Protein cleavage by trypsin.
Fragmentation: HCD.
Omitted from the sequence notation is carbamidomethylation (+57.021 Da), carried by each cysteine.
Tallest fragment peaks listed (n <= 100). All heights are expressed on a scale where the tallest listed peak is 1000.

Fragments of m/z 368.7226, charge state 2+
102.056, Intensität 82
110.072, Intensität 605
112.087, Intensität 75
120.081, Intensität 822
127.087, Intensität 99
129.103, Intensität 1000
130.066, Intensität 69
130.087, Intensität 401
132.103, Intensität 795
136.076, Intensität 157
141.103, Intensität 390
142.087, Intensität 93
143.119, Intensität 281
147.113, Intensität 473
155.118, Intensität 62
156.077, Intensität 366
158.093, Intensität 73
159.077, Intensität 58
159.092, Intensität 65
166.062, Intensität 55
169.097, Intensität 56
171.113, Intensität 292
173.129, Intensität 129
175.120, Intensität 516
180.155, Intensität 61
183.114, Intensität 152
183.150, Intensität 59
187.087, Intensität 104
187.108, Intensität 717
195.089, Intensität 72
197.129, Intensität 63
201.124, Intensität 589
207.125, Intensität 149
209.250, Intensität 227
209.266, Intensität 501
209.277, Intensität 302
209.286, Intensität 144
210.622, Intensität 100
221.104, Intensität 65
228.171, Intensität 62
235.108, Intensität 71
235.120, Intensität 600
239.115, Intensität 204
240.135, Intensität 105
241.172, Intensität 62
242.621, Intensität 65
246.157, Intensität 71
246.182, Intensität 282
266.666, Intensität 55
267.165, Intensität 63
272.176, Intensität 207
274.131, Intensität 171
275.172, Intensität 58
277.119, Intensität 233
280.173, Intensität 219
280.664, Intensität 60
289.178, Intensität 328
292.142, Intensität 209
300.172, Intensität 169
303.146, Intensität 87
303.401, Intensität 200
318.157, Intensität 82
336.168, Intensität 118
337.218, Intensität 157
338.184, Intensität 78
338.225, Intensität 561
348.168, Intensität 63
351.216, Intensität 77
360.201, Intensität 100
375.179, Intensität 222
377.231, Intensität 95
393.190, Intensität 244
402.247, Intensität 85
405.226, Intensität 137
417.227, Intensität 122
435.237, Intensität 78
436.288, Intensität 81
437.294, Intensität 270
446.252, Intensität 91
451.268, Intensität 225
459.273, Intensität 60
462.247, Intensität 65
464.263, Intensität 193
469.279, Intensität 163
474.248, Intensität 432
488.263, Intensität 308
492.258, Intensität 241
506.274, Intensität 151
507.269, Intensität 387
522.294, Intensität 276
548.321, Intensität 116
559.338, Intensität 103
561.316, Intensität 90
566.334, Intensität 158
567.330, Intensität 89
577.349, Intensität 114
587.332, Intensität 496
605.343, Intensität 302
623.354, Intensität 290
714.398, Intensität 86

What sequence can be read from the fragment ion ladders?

The neutral mass is 735.431 Da for the 2+ precursor at m/z 368.7226.

y ladder, read from the C-terminal end, beginning with water plus a proton (19.018):
y1 132.103: +113.085 = L/I
y 469.279: +337.176 = residues not identified by this step
y 566.334: +97.055 = P
y 623.354: +57.020 = G
Last y ion to whole peptide (MH+): 113.08 = L/I

b ladder as read from the N-terminus, with a proton (1.007) as the base:
b2 171.113: +170.106 = a gap consistent with A + V, or G + L/I
b4 405.226: +234.113 = a gap consistent with A + Y, or F + S, or H + P
b5 506.274: +101.048 = T
b6 605.343: +99.069 = V
From the last b ion to the whole peptide (MH+, less water): 113.08 = L/I

Across the two ladders, b 405.226 to the complement of y 469.279: 137.06 = H

The matching sequence is LGPHTVL, which has a calculated mass of 735.428 Da. The steps do not tell L from I, so the letters chosen there are not shown by the ladders.

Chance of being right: 99%
Peak annotations: y1+ 132.103; immonium H 110.072; b6-H2O+ 587.332; b5-H2O+ 488.263; b6+ 605.343; b2+ 171.113; y6+ 623.354; a2+ 143.119; internal-GPHT 393.190; y4-H2O+ 451.268; internal-GPH 292.142; y4+ 469.279; y5+ 566.334; b5+ 506.274; b4+ 405.226; internal-PHT 336.168; y5-H2O+ 548.321; a6+ 577.349; a4+ 377.231; internal-PHT-H2O 318.157; internal-HTV 338.184; internal-PHTV 435.237